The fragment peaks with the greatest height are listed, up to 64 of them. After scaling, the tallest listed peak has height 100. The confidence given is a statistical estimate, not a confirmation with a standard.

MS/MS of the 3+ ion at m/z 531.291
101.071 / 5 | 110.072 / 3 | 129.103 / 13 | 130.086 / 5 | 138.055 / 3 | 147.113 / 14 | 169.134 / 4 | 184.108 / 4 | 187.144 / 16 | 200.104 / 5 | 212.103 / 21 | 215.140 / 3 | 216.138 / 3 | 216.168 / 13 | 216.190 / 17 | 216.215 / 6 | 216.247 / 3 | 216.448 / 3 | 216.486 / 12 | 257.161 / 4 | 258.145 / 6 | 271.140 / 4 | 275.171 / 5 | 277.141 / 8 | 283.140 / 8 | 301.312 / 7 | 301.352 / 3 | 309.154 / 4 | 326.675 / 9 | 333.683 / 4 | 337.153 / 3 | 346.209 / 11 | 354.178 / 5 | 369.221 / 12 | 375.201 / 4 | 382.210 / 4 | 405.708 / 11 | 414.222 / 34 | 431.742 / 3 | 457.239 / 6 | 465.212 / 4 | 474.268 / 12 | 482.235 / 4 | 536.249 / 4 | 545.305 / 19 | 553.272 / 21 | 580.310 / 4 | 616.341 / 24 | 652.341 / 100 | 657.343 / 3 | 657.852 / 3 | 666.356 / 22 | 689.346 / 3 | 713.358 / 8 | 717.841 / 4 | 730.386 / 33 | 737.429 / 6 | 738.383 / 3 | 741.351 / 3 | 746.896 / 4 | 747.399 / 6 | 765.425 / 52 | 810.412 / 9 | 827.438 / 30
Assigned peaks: 101.071 Imm-Q, 129.103 y1-H2O+, 130.086 y1-NH3+, 147.113 y1+, 169.134 a2+, 184.108 internal-PN-CO, 200.104 internal-AQ, 212.103 internal-PN, 257.161 y2-H2O+, 258.145 y2-NH3+, 271.140 internal-AAQ, 275.171 y2+, 283.140 internal-PNA, 326.675 b6++, 346.209 y3+, 354.178 internal-PNAA, 405.708 y8-NH3++, 414.222 y8++, 431.742 b8++, 457.239 y4-NH3+, 474.268 y4+, 482.235 internal-PNAAQ, 545.305 y5+, 553.272 internal-PRSPD, 616.341 y6+, 652.341 b6+, 666.356 internal-PRSPDL, 713.358 y7-NH3+, 730.386 y7+, 737.429 a7+, 738.383 y14-NH3++, 746.896 y14++, 747.399 y14++ 13C, 765.425 b7+, 810.412 y8-NH3+, 827.438 y8+
Best hit: VPRSPDLPNAAQAQK
Confidence: 99%
Mods: none; Monoisotopic mass: 1590.8478 Da; Intensity explained: 77%; Protein: SWI/SNF-related matrix-associated actin-dependent regulator of chromatin subfamily A member 5 (Smarca5, Q91ZW3); Position in protein: 799-813; Neutral mass: 1590.851 Da; Order not fixed by the main ion series: P2-D6

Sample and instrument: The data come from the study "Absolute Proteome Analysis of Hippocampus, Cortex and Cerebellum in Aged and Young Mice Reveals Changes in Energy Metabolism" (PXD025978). Biological source: Mus musculus. Experimental condition: strain: C57BL/10J; extract: SDS lysate, MED FASP LysC and trypsin digest. Cleavage enzyme: trypsin. Spectra were recorded on Q Exactive HF using HCD fragmentation.